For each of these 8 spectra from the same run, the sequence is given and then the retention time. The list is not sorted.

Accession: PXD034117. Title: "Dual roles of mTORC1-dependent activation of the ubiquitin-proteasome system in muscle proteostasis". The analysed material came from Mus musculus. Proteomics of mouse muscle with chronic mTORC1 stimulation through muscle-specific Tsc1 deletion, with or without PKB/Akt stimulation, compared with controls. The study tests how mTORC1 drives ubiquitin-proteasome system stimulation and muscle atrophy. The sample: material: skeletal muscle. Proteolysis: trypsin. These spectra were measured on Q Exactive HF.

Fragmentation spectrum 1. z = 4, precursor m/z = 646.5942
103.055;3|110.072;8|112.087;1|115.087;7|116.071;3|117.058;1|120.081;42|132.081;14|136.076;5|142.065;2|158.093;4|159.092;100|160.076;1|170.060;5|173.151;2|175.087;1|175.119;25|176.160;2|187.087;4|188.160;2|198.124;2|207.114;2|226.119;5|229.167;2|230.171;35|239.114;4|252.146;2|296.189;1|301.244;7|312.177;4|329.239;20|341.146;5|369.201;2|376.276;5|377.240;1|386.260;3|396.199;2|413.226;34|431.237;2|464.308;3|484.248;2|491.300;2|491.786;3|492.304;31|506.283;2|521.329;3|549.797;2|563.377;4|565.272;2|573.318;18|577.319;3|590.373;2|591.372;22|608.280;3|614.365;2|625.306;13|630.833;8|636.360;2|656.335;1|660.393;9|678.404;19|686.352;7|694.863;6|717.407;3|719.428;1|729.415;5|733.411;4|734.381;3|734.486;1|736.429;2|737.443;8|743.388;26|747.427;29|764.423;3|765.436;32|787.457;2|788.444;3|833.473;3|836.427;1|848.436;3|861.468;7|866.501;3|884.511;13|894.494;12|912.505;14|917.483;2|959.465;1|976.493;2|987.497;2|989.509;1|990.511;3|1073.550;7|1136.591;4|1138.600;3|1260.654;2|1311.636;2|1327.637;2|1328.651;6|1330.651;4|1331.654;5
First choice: [+229.1629]-VYVSSFWPQDYK[+229.1629]PDTHR (99%)
Interpreted peaks:
- 175.119: y1
- 312.177: y2
- 413.226: y3
- 625.306: y5
- 491.786: y6++
- 573.318: y7++
- 1260.654: y8
- 630.833: y8++
- 694.863: y9++
- 743.388: y10++
- 836.427: y11++
- 329.239: b1
- 492.304: b2
- 591.372: b3
- 678.404: b4
- 765.436: b5
- 912.505: b6
- 1136.591: b15++
- 158.093: y1-NH3
- 396.199: y3-NH3
- 608.280: y5-NH3
- 686.352: y9-NH3++
- 734.381: y10-H2O++
- 660.393: b4-H2O
- 747.427: b5-H2O
- 894.494: b6-H2O
- 301.244: a1
- 464.308: a2
- 563.377: a3
- 737.443: a5
- 884.511: a6
- 198.124: PQ-CO internal
- 226.119: PQ internal
- 239.114: TH internal
- 341.146: PQD internal
- 521.329: YK[+229.1629] internal
- 636.360: DYK[+229.1629] internal
- 733.411: DYK[+229.1629]P internal
- 861.468: PQDYK[+229.1629] internal
- 110.072: H immonium
- 112.087: R-NH3 immonium
- 120.081: F immonium
- 136.076: Y immonium
- 159.092: W immonium
- 230.171: whole tag
Retention time: 67.2 min

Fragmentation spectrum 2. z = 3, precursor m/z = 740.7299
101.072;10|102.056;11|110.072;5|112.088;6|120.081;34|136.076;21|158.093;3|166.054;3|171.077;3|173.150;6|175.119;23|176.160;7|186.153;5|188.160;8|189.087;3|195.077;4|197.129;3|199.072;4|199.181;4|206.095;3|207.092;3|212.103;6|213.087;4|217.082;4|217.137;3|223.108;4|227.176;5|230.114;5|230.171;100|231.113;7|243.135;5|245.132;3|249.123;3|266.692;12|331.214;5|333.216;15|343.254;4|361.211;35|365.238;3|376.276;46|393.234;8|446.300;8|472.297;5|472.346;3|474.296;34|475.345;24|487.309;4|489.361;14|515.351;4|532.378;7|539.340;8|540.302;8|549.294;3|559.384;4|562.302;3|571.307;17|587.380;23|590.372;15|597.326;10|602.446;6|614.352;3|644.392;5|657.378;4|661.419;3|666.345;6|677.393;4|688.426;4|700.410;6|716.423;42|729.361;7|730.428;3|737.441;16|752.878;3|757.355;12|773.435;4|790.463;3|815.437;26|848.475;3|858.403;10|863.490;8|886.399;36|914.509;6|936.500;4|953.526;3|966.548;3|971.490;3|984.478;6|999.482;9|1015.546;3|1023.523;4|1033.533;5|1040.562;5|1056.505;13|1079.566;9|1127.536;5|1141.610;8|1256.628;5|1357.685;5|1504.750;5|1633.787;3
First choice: [+229.1629]-MLLEFTDTSYEEK[+229.1629]R (99%)
Interpreted peaks:
- 175.119: y1
- 532.378: y2
- 266.692: y2++
- 661.419: y3
- 331.214: y3++
- 790.463: y4
- 953.526: y5
- 1040.562: y6
- 1141.610: y7
- 571.307: y7++
- 1256.628: y8
- 1357.685: y9
- 1504.750: y10
- 752.878: y10++
- 1633.787: y11
- 361.211: b1
- 474.296: b2
- 587.380: b3
- 716.423: b4
- 863.490: b5
- 1079.566: b7
- 1023.523: b13++
- 158.093: y1-NH3
- 515.351: y2-NH3
- 644.392: y3-NH3
- 773.435: y4-NH3
- 936.500: y5-NH3
- 562.302: y7-H2O++
- 333.216: a1
- 446.300: a2
- 559.384: a3
- 688.426: a4
- 102.056: E immonium
- 112.088: R-NH3 immonium
- 120.081: F immonium
- 136.076: Y immonium
- 230.171: whole tag
Likely also present: [+229.1629]-LELDDVTSNM[+15.9949]EQIIK[+229.1629] (3+, m/z 741.41): y1 376.276, b2 472.297, y2 489.361, y3 602.446, b4 700.410, b5 815.437, b6 914.509, b7 1015.546
Retention time: 67.7 min

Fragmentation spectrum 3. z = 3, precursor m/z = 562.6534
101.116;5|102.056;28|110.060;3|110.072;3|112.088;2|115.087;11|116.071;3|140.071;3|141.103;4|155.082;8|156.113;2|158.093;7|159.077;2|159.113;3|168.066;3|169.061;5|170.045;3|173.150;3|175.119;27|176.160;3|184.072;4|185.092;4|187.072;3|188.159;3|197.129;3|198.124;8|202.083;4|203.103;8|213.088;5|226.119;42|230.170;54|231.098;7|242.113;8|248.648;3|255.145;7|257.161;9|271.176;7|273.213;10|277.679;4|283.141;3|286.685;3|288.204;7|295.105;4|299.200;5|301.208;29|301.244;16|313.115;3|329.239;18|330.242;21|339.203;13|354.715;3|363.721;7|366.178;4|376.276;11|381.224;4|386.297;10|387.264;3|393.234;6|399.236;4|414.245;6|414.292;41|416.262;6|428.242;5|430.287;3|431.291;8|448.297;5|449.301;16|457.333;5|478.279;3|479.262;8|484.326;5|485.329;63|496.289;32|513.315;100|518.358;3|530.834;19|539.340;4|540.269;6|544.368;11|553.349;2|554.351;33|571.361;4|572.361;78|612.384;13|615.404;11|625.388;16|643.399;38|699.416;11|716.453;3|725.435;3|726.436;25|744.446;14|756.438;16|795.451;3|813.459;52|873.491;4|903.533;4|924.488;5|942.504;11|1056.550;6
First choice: [+229.1629]-AIASATEGGSVPQIR (99%)
Interpreted peaks:
- 175.119: y1
- 288.204: y2
- 416.262: y3
- 513.315: y4
- 257.161: y4++
- 612.384: y5
- 699.416: y6
- 756.438: y7
- 813.459: y8
- 942.504: y9
- 301.208: b1
- 414.292: b2
- 485.329: b3
- 572.361: b4
- 643.399: b5
- 744.446: b6
- 873.491: b7
- 158.093: y1-NH3
- 271.176: y2-NH3
- 399.236: y3-NH3
- 496.289: y4-NH3
- 248.648: y4-NH3++
- 795.451: y8-H2O
- 924.488: y9-H2O
- 554.351: b4-H2O
- 625.388: b5-H2O
- 726.436: b6-H2O
- 1056.550: b10-H2O
- 273.213: a1
- 386.297: a2
- 457.333: a3
- 544.368: a4
- 615.404: a5
- 716.453: a6
- 159.077: AS internal
- 169.061: EG-H2O internal
- 184.072: GGS-H2O internal
- 187.072: EG internal
- 197.129: VP internal
- 198.124: PQ-CO internal
- 202.083: GGS internal
- 203.103: TE-CO internal
- 213.088: TE-H2O internal
- 226.119: PQ internal
- 231.098: TE internal
- 339.203: PQI internal
- 102.056: E immonium
- 112.088: R-NH3 immonium
- 230.170: whole tag
Retention time: 47.3 min

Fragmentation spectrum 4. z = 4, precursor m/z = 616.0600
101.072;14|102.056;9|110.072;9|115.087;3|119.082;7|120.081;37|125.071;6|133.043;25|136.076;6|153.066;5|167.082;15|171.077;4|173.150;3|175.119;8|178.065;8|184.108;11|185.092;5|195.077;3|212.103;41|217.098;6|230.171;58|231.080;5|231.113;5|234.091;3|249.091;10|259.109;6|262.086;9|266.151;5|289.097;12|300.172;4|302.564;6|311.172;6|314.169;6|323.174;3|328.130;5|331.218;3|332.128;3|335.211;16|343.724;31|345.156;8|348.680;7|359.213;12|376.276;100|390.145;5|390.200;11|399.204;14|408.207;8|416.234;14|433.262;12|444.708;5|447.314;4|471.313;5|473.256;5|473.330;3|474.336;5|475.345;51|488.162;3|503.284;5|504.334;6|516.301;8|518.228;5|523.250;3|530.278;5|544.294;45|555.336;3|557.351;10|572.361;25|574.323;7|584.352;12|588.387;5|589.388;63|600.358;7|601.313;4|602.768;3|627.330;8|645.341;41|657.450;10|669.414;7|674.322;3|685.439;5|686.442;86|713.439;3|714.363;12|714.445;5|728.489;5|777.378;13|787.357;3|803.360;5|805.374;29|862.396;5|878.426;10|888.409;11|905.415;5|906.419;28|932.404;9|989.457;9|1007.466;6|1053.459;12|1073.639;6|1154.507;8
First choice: [+229.1629]-EGQTC[+57.0215]TM[+15.9949]TC[+57.0215]QFSVPNVK[+229.1629] (90%)
Interpreted peaks:
- 376.276: y1
- 475.345: y2
- 589.388: y3
- 686.442: y4
- 343.724: y4++
- 359.213: b1
- 416.234: b2
- 544.294: b3
- 645.341: b4
- 805.374: b5
- 906.419: b6
- 1053.459: b7
- 1154.507: b8
- 572.361: y3-NH3
- 669.414: y4-NH3
- 335.211: y4-NH3++
- 627.330: b4-H2O
- 787.357: b5-H2O
- 888.409: b6-H2O
- 989.457: b7-CH4SO
- 331.218: a1
- 516.301: a3
- 777.378: a5
- 878.426: a6
- 184.108: PN-CO internal
- 212.103: PN internal
- 231.080: TM[+15.9949]-H2O internal
- 234.091: TC[+57.0215]-CO internal
- 249.091: TM[+15.9949] internal
- 262.086: TC[+57.0215] internal
- 289.097: C[+57.0215]Q internal
- 311.172: VPN internal
- 390.145: QTC[+57.0215] internal
- 101.072: Q immonium
- 102.056: E immonium
- 120.081: F immonium
- 133.043: C(cam) immonium
- 230.171: whole tag
Retention time: 54.1 min

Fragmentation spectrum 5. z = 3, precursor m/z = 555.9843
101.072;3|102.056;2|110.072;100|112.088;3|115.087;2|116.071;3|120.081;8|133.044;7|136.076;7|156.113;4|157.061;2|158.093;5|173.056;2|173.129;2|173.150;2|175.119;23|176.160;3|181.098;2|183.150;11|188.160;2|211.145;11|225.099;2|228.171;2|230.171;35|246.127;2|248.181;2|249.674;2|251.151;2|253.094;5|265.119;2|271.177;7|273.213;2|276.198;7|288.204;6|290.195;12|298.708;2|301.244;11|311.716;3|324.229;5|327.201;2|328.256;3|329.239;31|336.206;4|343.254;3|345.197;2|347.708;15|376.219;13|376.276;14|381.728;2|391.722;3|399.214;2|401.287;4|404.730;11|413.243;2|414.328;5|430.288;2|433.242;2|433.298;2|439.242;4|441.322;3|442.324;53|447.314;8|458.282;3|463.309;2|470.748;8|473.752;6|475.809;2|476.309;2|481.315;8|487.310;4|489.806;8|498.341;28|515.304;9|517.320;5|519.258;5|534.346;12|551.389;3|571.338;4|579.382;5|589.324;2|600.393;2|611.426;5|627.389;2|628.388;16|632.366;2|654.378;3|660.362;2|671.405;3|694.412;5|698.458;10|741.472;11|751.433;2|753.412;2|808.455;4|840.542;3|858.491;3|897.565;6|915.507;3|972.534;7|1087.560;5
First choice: [+229.1629]-VLHDGGC[+57.0215]SLPILR (99%)
Interpreted peaks:
- 175.119: y1
- 288.204: y2
- 401.287: y3
- 498.341: y4
- 249.674: y4++
- 611.426: y5
- 698.458: y6
- 858.491: y7
- 915.507: y8
- 972.534: y9
- 1087.560: y10
- 329.239: b1
- 442.324: b2
- 579.382: b3
- 290.195: b3++
- 694.412: b4
- 347.708: b4++
- 751.433: b5
- 376.219: b5++
- 808.455: b6
- 404.730: b6++
- 158.093: y1-NH3
- 271.177: y2-NH3
- 481.315: y4-NH3
- 519.258: b8-H2O++
- 301.244: a1
- 414.328: a2
- 551.389: a3
- 173.056: DG internal
- 183.150: LP-CO internal
- 211.145: LP internal
- 225.099: HD-CO internal
- 251.151: LH internal
- 253.094: HD internal
- 324.229: LPI internal
- 110.072: H immonium
- 112.088: R-NH3 immonium
- 133.044: C(cam) immonium
- 230.171: whole tag
Retention time: 51.4 min

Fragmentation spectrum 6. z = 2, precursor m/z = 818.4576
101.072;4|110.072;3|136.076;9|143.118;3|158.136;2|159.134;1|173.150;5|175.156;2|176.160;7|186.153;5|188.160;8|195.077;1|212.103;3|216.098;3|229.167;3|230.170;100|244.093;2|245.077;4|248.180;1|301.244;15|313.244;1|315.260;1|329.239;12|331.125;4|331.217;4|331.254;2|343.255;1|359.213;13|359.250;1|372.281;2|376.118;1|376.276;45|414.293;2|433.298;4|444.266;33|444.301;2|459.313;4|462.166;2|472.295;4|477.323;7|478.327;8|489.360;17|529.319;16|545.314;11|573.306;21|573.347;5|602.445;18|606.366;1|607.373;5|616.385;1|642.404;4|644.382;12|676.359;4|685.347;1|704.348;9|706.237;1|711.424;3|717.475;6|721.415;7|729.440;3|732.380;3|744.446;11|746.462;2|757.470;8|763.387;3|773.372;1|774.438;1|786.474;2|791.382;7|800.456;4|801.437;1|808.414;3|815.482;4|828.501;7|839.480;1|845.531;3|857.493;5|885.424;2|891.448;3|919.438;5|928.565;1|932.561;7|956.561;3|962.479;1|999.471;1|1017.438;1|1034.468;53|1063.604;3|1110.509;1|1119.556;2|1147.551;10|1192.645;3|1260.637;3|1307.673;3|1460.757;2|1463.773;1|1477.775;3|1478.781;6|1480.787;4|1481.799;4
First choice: [+229.1629]-VDEMSQDIIK[+229.1629] (99%)
Interpreted peaks:
- 376.276: y1
- 489.360: y2
- 602.445: y3
- 717.475: y4
- 845.531: y5
- 932.561: y6
- 1063.604: y7
- 1192.645: y8
- 1307.673: y9
- 329.239: b1
- 444.266: b2
- 573.306: b3
- 704.348: b4
- 791.382: b5
- 919.438: b6
- 1034.468: b7
- 1147.551: b8
- 1260.637: b9
- 359.250: y1-NH3
- 828.501: y5-NH3
- 773.372: b5-H2O
- 1017.438: b7-NH3
- 301.244: a1
- 545.314: a3
- 676.359: a4
- 763.387: a5
- 891.448: a6
- 1119.556: a8
- 216.098: SQ internal
- 244.093: QD internal
- 245.077: DE internal
- 331.125: SQD internal
- 376.118: DEM internal
- 462.166: MSQD internal
- 101.072: Q immonium
- 230.170: whole tag
Retention time: 56.0 min

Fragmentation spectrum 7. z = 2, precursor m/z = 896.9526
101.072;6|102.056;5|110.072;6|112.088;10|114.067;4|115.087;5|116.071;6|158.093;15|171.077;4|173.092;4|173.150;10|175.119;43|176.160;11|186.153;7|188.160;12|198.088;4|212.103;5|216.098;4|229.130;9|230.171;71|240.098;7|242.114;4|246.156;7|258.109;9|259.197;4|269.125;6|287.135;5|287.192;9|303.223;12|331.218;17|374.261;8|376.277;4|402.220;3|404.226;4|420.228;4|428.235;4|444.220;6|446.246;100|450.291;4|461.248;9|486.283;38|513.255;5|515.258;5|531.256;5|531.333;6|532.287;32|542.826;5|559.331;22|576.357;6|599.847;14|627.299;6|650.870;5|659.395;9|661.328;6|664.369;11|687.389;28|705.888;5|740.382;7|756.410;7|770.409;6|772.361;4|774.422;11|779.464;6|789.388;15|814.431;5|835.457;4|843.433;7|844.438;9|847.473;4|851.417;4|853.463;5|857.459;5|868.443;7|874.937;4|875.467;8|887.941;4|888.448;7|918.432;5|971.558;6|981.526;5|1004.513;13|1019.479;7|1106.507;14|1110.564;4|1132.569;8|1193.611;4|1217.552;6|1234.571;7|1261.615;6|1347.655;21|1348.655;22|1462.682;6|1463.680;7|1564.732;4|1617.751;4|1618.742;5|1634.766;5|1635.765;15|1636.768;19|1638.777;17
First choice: [+229.1629]-TDLQSTEQEAGGTAR (99%)
Interpreted peaks:
- 175.119: y1
- 246.156: y2
- 404.226: y4
- 461.248: y5
- 532.287: y6
- 661.328: y7
- 789.388: y8
- 918.432: y9
- 1019.479: y10
- 1106.507: y11
- 1234.571: y12
- 1347.655: y13
- 1462.682: y14
- 331.218: b1
- 446.246: b2
- 559.331: b3
- 687.389: b4
- 774.422: b5
- 875.467: b6
- 1004.513: b7
- 1132.569: b8
- 1261.615: b9
- 158.093: y1-NH3
- 229.130: y2-NH3
- 444.220: y5-NH3
- 515.258: y6-NH3
- 772.361: y8-NH3
- 1217.552: y12-NH3
- 428.235: b2-H2O
- 756.410: b5-H2O
- 857.459: b6-H2O
- 303.223: a1
- 531.333: a3
- 659.395: a4
- 847.473: a6
- 887.941: prec-H2O++
- 173.092: TA internal
- 198.088: QS-H2O internal
- 216.098: QS internal
- 240.098: EQ-H2O internal
- 258.109: EQ internal
- 287.135: AGGT internal
- 101.072: Q immonium
- 102.056: E immonium
- 112.088: R-NH3 immonium
- 230.171: whole tag
- 888.448: prec-H2O++ M+1
- 1348.655: y13 M+1
- 1463.680: y14 M+1
Retention time: 25.3 min

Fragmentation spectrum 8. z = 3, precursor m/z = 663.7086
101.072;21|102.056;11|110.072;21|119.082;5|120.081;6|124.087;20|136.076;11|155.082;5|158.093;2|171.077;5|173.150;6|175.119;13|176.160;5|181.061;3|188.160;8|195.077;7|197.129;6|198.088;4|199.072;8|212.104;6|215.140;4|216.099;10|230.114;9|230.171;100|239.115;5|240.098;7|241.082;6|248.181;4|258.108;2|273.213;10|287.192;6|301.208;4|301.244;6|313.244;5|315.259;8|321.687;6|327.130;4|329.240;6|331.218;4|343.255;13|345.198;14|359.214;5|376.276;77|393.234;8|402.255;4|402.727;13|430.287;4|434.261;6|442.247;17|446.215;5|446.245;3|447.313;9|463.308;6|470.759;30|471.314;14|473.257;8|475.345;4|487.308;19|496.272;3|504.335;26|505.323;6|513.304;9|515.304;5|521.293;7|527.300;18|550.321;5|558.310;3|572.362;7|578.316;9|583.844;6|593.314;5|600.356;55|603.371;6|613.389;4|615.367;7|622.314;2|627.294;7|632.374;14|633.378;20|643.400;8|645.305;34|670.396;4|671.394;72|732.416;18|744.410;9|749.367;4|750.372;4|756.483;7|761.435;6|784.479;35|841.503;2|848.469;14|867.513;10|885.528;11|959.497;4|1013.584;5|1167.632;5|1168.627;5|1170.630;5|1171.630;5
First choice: [+229.1629]-IQEALTQQSQEQK[+229.1629] (99%)
Interpreted peaks:
- 376.276: y1
- 504.335: y2
- 633.378: y3
- 761.435: y4
- 848.469: y5
- 343.255: b1
- 471.314: b2
- 600.356: b3
- 671.394: b4
- 784.479: b5
- 885.528: b6
- 1013.584: b7
- 487.308: y2-NH3
- 615.367: y3-H2O
- 744.410: y4-NH3
- 959.497: y6-NH3
- 867.513: b6-H2O
- 315.259: a1
- 572.362: a3
- 643.400: a4
- 756.483: a5
- 101.072: Q immonium
- 102.056: E immonium
- 230.171: whole tag
Retention time: 46.8 min